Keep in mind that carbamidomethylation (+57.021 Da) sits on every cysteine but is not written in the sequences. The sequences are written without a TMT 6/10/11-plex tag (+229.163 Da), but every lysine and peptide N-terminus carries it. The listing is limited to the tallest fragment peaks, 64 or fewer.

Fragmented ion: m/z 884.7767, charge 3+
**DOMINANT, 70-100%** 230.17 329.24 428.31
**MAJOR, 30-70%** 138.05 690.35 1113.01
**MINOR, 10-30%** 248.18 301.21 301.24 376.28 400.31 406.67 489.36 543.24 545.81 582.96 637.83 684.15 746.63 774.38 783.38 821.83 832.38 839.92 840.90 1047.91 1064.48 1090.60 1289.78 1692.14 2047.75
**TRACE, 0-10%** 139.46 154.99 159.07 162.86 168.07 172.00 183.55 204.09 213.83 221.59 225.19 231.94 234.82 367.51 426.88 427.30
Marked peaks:
  376.28 y1
  489.36 y2
  1090.60 y7
  545.81 y7^2
  690.35 y10^2
  783.38 y12^2
  840.90 y13^2
  1064.48 y17^2
  1113.01 y18^2
  329.24 b1
  428.31 b2
  637.83 y9-H2O^2
  774.38 y12-H2O^2
  832.38 y13-NH3^2
  301.24 a1
  400.31 a2
  230.17 whole tag
Match: VVPGQFDDADSSDSENRDLK, very likely
Modifications: only the fixed ones | Formula: C106[13C]8H180N28[15N]2O42 | Calculated mass: 2651.3080 Da | Explained intensity: 62% | Bond coverage: 9 of 19 | From protein: Serine/threonine-protein kinase RIO1 (RIOK1, Q9BRS2) | Protein positions: 11-30 | Order not shown by the fragments: G4-D7, A9-D10, S11-D13, S14-D18

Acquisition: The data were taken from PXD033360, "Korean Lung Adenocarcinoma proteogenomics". The analysed material came from Homo sapiens. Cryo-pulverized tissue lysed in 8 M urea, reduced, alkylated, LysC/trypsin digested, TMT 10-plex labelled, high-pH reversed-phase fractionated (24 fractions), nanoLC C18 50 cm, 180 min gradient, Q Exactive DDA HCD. Recorded for this sample: material: lung tissue; clinical group: never-smoker lung adenocarcinoma without EGFR or ALK alteration; extract: tryptic peptides, high-pH reversed-phase fraction, global proteome; fraction: 21. Protease for the digest: trypsin. Data were collected with HCD fragmentation on Q Exactive.